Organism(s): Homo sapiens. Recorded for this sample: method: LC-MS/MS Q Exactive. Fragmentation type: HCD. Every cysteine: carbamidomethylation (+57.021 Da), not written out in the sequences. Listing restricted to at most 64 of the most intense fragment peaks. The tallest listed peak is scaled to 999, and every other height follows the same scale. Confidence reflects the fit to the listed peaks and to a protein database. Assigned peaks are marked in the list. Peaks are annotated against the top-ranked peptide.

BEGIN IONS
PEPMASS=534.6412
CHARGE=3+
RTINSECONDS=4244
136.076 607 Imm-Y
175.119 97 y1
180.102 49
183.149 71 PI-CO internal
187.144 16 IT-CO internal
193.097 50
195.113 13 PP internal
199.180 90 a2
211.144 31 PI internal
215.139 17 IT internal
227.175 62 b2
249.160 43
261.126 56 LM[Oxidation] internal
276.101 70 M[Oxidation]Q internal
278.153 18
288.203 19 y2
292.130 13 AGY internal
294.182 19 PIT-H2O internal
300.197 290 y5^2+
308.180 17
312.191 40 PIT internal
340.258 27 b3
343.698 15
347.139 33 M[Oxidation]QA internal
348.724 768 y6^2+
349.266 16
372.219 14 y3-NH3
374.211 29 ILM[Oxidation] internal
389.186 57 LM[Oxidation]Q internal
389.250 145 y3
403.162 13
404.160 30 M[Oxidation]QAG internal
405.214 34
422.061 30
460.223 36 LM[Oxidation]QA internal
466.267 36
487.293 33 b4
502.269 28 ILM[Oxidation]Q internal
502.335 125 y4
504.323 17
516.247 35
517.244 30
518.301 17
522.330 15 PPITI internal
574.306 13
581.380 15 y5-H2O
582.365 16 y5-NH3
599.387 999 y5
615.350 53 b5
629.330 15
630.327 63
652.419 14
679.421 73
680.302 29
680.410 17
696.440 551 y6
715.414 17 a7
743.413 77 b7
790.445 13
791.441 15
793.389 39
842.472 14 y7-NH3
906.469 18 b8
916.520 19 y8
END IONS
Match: LILM[Oxidation]QAGYPPITIR (prob. 99%)
Mods: oxidation on M4 | Molecular formula: C74H124N18O19S | Precursor mass error: +0.4 ppm | Explained intensity: 87% | Backbone bonds with an ion: 12 of 13 | Protein: Protein adenylyltransferase FICD (FICD, Q9BVA6)